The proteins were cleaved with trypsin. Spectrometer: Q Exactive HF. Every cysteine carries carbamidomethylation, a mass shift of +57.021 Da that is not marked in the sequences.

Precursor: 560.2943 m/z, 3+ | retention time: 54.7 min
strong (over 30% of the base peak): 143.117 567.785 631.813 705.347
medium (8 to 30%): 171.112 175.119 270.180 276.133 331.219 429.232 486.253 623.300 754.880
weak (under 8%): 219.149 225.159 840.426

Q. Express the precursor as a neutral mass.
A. Multiplying (m/z − 1.00728) by 3 gives a neutral mass of 1677.861 Da.

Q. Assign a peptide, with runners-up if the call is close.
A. {"GLVFQYNPVTNDRR": "99%"}

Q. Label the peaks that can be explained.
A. 705.347 is y11^2+, 567.785 is y9^2+, 631.813 is y10^2+, 143.117 is a2, 171.112 is b2, 754.880 is y12^2+, 331.219 is y2, 623.300 is y10-NH3^2+, 175.119 is y1, 429.232 is y7^2+, 276.133 is internal FQ, 270.180 is b3, 486.253 is y8^2+, 840.426 is y7-NH3

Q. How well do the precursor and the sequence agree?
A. The calculated m/z is 560.2935, so the error is +1.4 ppm.

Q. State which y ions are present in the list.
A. y1, y2, y7, y8, y9, y10, y11 and y12.